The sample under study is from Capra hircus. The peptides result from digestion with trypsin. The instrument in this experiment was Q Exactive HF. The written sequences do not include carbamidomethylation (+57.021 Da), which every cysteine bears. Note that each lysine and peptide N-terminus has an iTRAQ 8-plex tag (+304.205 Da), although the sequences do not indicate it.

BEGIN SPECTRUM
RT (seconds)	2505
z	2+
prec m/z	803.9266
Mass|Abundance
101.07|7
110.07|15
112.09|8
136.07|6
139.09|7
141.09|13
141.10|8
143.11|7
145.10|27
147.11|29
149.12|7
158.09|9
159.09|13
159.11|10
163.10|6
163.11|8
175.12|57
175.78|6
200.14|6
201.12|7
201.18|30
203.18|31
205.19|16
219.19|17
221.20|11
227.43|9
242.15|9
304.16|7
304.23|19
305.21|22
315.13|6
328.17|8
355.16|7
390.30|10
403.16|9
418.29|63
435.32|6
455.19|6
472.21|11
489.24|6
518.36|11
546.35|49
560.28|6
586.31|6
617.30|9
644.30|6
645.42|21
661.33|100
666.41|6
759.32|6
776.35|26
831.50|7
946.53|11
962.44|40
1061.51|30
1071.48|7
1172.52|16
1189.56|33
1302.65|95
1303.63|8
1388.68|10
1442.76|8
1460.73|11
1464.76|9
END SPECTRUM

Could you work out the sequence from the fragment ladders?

Neutral precursor mass: 1605.839 Da, from m/z 803.9266 at charge 2+.

From the C-terminus, the y series, with water plus one proton (19.018) as its origin:
y1 175.12: +156.10 = R
y2 304.16: +129.04 = E
y4 489.24: +185.08 = possibly A + N, or G + Q
y5 560.28: +71.04 = A
y6 661.33: +101.05 = T
y7 776.35: +115.02 = D
y8 962.44: +186.09 = W
y9 1061.51: +99.07 = V
y10 1189.56: +128.05 = Q
Going from the last y ion to the whole peptide (MH+): 417.29 = L/I with the terminal +304.21

Stepping through the b ions from the N-terminus, beginning from a proton (1.007):
b1 418.29: +417.28 = L/I with the terminal +304.21
b2 546.35: +128.06 = Q
b3 645.42: +99.07 = V
b4 831.50: +186.08 = W
b5 946.53: +115.03 = D

Sequence with mass gaps: LQVWDTA<gap 185.08>ER. Leu and Ile weigh the same, so both are written L.

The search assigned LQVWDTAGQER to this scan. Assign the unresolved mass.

185.08: GQ, 185.080 by calculation
Whole peptide: calculated 1605.842 Da, measured 1605.839.

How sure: firm, 99%
Fragment ions: [(101.07, "imm. Q"), (112.09, "imm. R-NH3"), (158.09, "y1-NH3"), (159.09, "imm. W"), (175.12, "y1"), (304.16, "y2"), (315.13, "internal-GQE"), (390.30, "a1"), (403.16, "internal-WDT"), (418.29, "b1"), (472.21, "y4-NH3"), (489.24, "y4"), (518.36, "a2"), (546.35, "b2"), (560.28, "y5"), (644.30, "y6-NH3"), (645.42, "b3"), (661.33, "y6"), (759.32, "y7-NH3"), (776.35, "y7"), (831.50, "b4"), (946.53, "b5"), (962.44, "y8"), (1061.51, "y9"), (1172.52, "y10-NH3"), (1189.56, "y10")]